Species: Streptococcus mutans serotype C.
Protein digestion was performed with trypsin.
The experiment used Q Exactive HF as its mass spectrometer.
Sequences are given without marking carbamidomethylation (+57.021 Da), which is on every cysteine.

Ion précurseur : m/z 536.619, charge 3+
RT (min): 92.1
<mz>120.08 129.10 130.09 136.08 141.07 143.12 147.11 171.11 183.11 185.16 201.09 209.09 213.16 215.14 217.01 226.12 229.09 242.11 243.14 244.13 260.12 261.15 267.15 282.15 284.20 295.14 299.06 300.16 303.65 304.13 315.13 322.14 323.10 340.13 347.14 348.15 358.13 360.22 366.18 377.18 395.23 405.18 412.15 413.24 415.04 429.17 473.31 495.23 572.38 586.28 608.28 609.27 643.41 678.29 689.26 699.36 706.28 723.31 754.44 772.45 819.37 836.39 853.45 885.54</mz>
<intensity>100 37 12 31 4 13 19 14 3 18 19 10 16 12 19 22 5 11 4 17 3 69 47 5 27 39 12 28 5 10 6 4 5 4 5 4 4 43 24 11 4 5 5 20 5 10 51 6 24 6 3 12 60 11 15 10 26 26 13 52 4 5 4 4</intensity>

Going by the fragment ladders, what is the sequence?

The neutral mass is 1606.835 Da for the 3+ precursor at m/z 536.619.

We read the y series from the C-terminus, starting from water plus a proton (19.018):
y1 147.11: +128.09 = K
y2 261.15: +114.04 = N
y3 360.22: +99.07 = V
y4 473.31: +113.09 = L/I
y5 572.38: +99.07 = V
y6 643.41: +71.03 = A
y7 772.45: +129.04 = E
y8 885.54: +113.09 = L/I
From the final y ion to the whole peptide (MH+): 722.30 = a gap, left open

With a proton (1.007) as the starting point, the b ladder from the N-terminus reads:
b2 295.14: +294.13 = perhaps F + F
b3 366.18: +71.04 = A
b4 495.23: +129.05 = E
b5 609.27: +114.04 = N
b6 723.31: +114.04 = N
b7 836.39: +113.08 = L/I

Together the steps give [294.13 Da]AENNLEAVLVNK, with each open stretch written as its mass. Read L as L or I.

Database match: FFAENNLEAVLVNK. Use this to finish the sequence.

- FF: calculated 294.137, observed 294.13
Its calculated mass is 1606.836 Da, and the precursor gives 1606.835.

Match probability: 0.99
Fragment matches: 120.08: Imm-F | 129.10: y1-H2O | 130.09: y1-NH3 | 143.12: AV-CO internal | 147.11: y1 | 171.11: AV internal | 185.16: VL-CO internal | 201.09: AE internal | 213.16: VL internal | 229.09: NN internal | 244.13: y2-NH3 | 261.15: y2 | 267.15: a2 | 282.15: EAV-H2O internal | 284.20: AVL internal | 295.14: b2 | 300.16: EAV internal | 315.13: AEN internal | 340.13: ENN-H2O internal | 348.15: FAE internal | 358.13: ENN internal | 360.22: y3 | 366.18: b3 | 413.24: LEAV internal | 429.17: AENN internal | 473.31: y4 | 495.23: b4 | 572.38: y5 | 609.27: b5 | 643.41: y6 | 706.28: b6-NH3 | 723.31: b6 | 754.44: y7-H2O | 772.45: y7 | 836.39: b7 | 885.54: y8